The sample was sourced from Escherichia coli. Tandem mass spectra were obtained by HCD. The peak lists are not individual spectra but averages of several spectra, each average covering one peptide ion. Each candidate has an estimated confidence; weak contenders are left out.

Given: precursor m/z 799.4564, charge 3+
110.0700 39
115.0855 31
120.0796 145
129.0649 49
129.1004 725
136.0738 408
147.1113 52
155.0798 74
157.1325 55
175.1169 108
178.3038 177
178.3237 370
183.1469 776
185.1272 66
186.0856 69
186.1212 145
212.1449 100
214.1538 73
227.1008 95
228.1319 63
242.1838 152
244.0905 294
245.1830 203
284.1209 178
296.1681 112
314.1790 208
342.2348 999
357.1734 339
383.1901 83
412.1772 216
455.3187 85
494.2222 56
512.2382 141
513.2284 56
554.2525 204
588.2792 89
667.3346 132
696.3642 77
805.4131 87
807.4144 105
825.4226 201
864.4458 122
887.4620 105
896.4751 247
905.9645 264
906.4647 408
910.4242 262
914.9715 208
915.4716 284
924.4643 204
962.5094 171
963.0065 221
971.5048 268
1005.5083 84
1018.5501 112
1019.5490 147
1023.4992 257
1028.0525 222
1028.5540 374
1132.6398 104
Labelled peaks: 245.1830: y2 +LL; 342.2348: y3 +P; 455.3187: y4 +L; 186.1212: b2 +GK; 314.1790: b3 +Q; 696.3642: b7; 924.4643: b9 +EV; 864.4458: b18^2; 914.9715: b19^2 +T; 971.5048: b20^2 +I; 1028.0525: b21^2 +L; 296.1681: b3-18; 906.4647: b9-18; 905.9645: b19-18^2; 962.5094: b20-18^2; 963.0065: b20-17^2; 1019.5490: b21-17^2; 896.4751: a9; 228.1319: int. IGG; 284.1209: int. PGE; 383.1901: int. PGEV; 412.1772: int. QPGE; 110.0700: imm H; 915.4716: b19^2 iso1; 1028.5540: b21^2 iso1
Proposed peptide: GKQPGEVEVPVIGGHSGVTILPLL [probable, 90%]
PTMs: none; Molecular formula: C109H182N28O32; Monoisotopic mass: 2395.3475 Da; Matched intensity: 47%; Bond coverage: 9 of 23; Organism: Escherichia coli